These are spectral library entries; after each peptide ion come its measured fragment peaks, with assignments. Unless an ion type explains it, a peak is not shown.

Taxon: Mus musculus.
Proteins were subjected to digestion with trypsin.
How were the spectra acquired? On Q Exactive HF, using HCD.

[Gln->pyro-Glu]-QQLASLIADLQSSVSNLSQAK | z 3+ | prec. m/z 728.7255
101.071 17 imm. Q
129.102 72 y1-H2O+
130.087 32 y1-NH3+
147.113 68 y1+
201.124 45 y2-NH3+
218.150 14 y2+
240.098 40 b2+
300.156 41 internal IAD
314.207 16 internal SLI
325.187 29 a3+
353.182 100 b3+
413.242 12 internal LIAD
424.221 34 b4+
433.242 16 y4+
493.244 37 b5-H2O+
606.323 10 b6-H2O+
607.319 10 b6-NH3+
643.346 11 y6-NH3+
660.378 12 y6+
720.389 12 b7-NH3+
737.423 15 b7+
747.400 71 y7+
846.467 44 y8+
933.494 37 y9+
1019.536 13 b10-NH3+
1020.539 67 y10+
1148.583 30 y11+
Conf.: 99%

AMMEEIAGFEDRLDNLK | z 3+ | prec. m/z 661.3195
101.072 9 internal AG-CO
102.056 9 imm. E
104.053 54 imm. M
120.081 28 imm. F
129.067 3 internal AG
129.102 40 y1-H2O+
130.086 22 y1-NH3+
147.113 48 y1+
157.134 3 internal IA-CO
175.090 100 a2+
185.129 3 internal IA
203.085 74 b2+
215.140 16 internal EI-CO
233.095 23 internal ME-CO
235.093 8 internal MM-CO
241.081 3 internal EE-H2O
243.134 6 internal EI
259.092 19 internal EE
260.197 12 y2+
261.090 37 internal ME
263.087 3 internal MM
334.127 6 b3+
372.178 3 internal EEI
374.240 15 y3+
390.133 36 internal MEE
392.133 3 internal MME
503.219 7 internal MEEI
575.302 3 y9++
603.810 33 y10++
639.328 70 y11++
695.872 50 y12++
758.449 7 y6+
760.391 58 y13++
815.912 19 y14-H2O++
824.913 67 y14++
873.472 7 y7+
890.434 58 y15++
947.443 3 y16-NH3++
1002.523 10 y8+
1132.559 9 y9-NH3+
1149.586 10 y9+
1189.586 3 y10-NH3+
1206.615 30 y10+
1260.615 6 y11-NH3+
1277.648 33 y11+
Conf.: 99%

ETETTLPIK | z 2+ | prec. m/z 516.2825
102.055 40 a1+
129.102 25 y1-H2O+
130.086 27 y1-NH3+
147.113 57 y1+
203.103 18 a2+
213.087 28 b2-H2O+
231.098 11 b2+
260.197 9 y2+
339.239 4 y3-H2O+
342.129 6 b3-H2O+
357.250 100 y3+
443.180 3 b4-H2O+
470.334 20 y4+
571.382 22 y5+
672.430 35 y6+
783.466 12 y7-H2O+
801.476 22 y7+
Conf.: 90%